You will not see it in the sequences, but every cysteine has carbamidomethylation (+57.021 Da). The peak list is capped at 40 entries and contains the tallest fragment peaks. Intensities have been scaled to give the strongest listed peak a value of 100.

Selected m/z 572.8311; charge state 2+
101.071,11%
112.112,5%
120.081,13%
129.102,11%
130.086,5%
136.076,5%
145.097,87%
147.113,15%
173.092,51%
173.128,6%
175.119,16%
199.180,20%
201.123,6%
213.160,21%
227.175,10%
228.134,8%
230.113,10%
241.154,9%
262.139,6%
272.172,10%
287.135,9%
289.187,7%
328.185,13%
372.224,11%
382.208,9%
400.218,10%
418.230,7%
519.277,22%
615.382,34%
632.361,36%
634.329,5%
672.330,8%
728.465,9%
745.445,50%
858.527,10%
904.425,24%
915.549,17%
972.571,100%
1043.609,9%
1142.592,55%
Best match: TAGGLLLTEAAK
Confidence in the match: secure, 99%
PTMs: none
Calculated mass: 1143.6499 Da
Mass error: -2.0 ppm
Backbone bonds with an ion: 10 of 11
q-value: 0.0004
Measured neutral mass: 1143.648 Da
Order not shown by the fragments: none
Interpreted peaks: 972.571 y10, 145.097 a2, 173.092 b2, 745.445 y7, 632.361 y6, 519.277 y5, 199.180 internal-LL-CO, 915.549 y9, 147.113 y1, 129.102 y1-H2O, 372.224 a5, 227.175 internal-LL, 230.113 b3, 400.218 b5, 858.527 y8, 287.135 b4, 382.208 b5-H2O, 1043.609 y11, 228.134 internal-GGL, 418.230 y4, 289.187 y3, 201.123 y2-NH3, 130.086 y1-NH3

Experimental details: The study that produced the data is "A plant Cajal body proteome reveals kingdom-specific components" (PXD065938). Species of origin: Nicotiana benthamiana. Sample conditions: material: leaf nuclear fractions and isolated Cajal bodies; extract: fluorescence-activated sorted nuclei and particles, crosslink reversed; method: label-free, Orbitrap Exploris 480, top20 HCD; pooled peak list. Proteins were subjected to digestion with trypsin. The peak lists were processed by MaxQuant, which moves fragments of known charge to their 1+ m/z.